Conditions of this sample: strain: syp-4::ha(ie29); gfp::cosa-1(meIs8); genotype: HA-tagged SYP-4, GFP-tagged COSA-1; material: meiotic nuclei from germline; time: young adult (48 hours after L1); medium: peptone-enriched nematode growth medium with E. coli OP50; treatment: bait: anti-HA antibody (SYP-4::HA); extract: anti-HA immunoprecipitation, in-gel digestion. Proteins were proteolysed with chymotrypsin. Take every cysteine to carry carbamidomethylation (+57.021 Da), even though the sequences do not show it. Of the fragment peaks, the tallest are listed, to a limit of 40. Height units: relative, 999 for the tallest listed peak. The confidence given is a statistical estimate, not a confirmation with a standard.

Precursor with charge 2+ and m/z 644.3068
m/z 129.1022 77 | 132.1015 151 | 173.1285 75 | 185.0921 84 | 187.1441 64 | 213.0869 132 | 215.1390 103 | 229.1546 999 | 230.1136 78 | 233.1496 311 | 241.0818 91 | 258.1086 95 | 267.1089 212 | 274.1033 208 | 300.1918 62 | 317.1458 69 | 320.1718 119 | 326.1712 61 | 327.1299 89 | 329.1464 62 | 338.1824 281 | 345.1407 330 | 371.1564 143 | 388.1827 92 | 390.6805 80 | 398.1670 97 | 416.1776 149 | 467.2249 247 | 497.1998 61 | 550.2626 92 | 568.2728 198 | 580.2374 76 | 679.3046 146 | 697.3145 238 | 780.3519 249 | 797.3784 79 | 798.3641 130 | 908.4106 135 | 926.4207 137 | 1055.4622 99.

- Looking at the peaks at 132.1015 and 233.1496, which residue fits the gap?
  The match is threonine (T): gap 101.0481, residue mass 101.0477.

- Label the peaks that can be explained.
  132.1015 = y1; 173.1285 = a2; 215.1390 = y2-H2O; 230.1136 = internal TQ; 233.1496 = y2; 258.1086 = internal QE; 267.1089 = internal HE; 320.1718 = b3-H2O; 338.1824 = b3; 390.6805 = b7-H2O++; 467.2249 = b4; 497.1998 = internal HETE; 550.2626 = b5-H2O; 568.2728 = b5; 679.3046 = b6-H2O; 697.3145 = b6; 780.3519 = b7-H2O; 798.3641 = b7; 908.4106 = b8-H2O; 926.4207 = b8; 1055.4622 = b9

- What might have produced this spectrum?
    SIHETETQETL (prob. 0.99)